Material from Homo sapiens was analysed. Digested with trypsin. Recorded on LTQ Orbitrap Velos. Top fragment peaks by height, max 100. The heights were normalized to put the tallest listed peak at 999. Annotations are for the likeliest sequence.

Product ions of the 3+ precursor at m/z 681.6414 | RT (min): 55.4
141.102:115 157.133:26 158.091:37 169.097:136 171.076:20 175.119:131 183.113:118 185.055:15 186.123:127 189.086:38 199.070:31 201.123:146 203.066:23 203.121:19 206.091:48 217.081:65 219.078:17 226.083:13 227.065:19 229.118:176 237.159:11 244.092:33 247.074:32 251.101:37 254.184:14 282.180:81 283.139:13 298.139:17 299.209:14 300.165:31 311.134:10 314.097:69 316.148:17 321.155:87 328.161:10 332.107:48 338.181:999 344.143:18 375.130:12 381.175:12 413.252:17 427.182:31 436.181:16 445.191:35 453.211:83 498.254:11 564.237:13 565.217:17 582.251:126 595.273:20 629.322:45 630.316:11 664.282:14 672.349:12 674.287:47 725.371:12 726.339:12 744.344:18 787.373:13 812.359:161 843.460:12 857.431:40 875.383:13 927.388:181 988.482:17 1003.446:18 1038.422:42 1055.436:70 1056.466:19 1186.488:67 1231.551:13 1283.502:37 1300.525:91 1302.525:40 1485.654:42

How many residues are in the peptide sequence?
It contains 16 residues.

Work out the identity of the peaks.
mz,ion
175.119,y1 +R
338.181,y2 +Y
453.211,y3 +D
582.251,y4 +E
812.359,y6 +MV
927.388,y7 +D
1055.436,y8 +Q
1186.488,y9 +M
1300.525,y10 +N
1485.654,y11 +K[+57.0215]
229.118,b2 +LD
316.148,b3 +S
445.191,b4 +E
857.431,b7 +LK[+57.0215]N
988.482,b8 +M
1231.551,b10 +QD
158.091,y1-NH3
321.155,y2-NH3
436.181,y3-NH3
564.237,y4-H2O
565.217,y4-NH3
664.282,y5-NH3
1038.422,y8-NH3
1283.502,y10-NH3
298.139,b3-H2O
427.182,b4-H2O
725.371,b6-H2O
201.123,a2
185.055,internal DS-H2O
189.086,internal SE-CO
199.070,internal SE-H2O
203.066,internal DS
217.081,internal SE
219.078,internal DM-CO
244.092,internal QD
247.074,internal DM
299.209,internal LK[+57.0215]
300.165,internal K[+57.0215]N
314.097,internal DSE-H2O
332.107,internal DSE
344.143,internal VED
375.130,internal MQD
413.252,internal LK[+57.0215]N

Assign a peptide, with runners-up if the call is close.
LDSELK[+57.0215]NMQDMVEDYR
Confidence: 0.90
Lower-ranked matches: none close

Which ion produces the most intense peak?
m/z 338.181 = y2; the last 2 residues (YR), charge 1+.

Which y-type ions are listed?
y1, y2, y3, y4, y6, y7, y8, y9, y10 and y11.

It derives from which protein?
Keratin, type II cytoskeletal 1 (KRT1, P04264), residues 252 to 267.

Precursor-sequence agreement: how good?
The calculated m/z comes out at 681.6434, for an error of -3.0 ppm.